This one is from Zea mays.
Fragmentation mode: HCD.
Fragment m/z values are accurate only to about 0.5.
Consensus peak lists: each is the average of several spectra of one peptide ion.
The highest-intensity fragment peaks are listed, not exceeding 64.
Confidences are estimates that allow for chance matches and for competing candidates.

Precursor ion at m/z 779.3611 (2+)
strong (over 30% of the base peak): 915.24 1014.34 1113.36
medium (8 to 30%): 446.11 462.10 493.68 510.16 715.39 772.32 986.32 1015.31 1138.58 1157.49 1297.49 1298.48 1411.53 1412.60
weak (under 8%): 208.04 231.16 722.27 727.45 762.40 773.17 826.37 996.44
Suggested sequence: DAVDHGC(+57.02)C(+57.02)VVLANK [0.95]
Elemental formula: C63H104N20O22S2 | Explained intensity: 71% | Backbone bonds with an ion: 7 of 13
Ions assigned: a5 at 510.16, y13 2+ at 722.27, b8 at 915.24, a9 at 986.32, b9-H2O at 996.44, b9 at 1014.34, b9 isotope at 1015.31, b10 at 1113.36, y10 at 1157.49, b12 at 1297.49, b12 isotope at 1298.48, b13 at 1411.53